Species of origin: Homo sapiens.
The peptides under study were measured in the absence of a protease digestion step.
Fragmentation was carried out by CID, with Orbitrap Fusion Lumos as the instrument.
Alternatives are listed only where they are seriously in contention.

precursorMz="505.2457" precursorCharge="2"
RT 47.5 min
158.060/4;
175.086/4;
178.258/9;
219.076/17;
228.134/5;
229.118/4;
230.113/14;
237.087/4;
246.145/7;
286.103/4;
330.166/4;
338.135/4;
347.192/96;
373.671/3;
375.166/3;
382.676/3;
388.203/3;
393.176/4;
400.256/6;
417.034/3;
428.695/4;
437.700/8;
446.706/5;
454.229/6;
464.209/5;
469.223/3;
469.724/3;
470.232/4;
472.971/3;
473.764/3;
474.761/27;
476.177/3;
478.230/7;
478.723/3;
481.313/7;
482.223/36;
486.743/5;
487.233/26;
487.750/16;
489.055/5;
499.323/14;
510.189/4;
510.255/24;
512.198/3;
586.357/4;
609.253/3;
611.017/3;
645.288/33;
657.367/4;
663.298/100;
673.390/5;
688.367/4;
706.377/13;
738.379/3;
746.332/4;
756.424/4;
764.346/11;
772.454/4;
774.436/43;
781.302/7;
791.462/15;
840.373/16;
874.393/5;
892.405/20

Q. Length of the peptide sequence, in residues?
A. Residue count: 9.

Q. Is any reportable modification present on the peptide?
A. No, there is none to report.

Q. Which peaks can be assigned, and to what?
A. b6 (663.298) | y3 (347.192) | b5-18 (482.223) | b6-18 (645.288) | y4 (510.255) | b8 (892.405) | int. TQ (230.113) | y6 (706.377) | b7 (764.346) | y2 (246.145) | y2-18 (228.134) | b8-18 (874.393) | y3-17 (330.166) | int. YTQ (393.176) | b7-18 (746.332) | b3-18 (286.103) | y2-17 (229.118) | y6-18 (688.367) | int. YTQ-18 (375.166)

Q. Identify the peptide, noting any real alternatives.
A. ESSPVYTQV - 0.99

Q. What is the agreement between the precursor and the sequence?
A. Theory gives m/z 505.2455; the error is then +0.5 ppm.

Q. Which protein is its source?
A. C2 domain-containing protein 3 (C2CD3, Q4AC94), residues 1673 to 1681.

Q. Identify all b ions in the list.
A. b6, b7 and b8.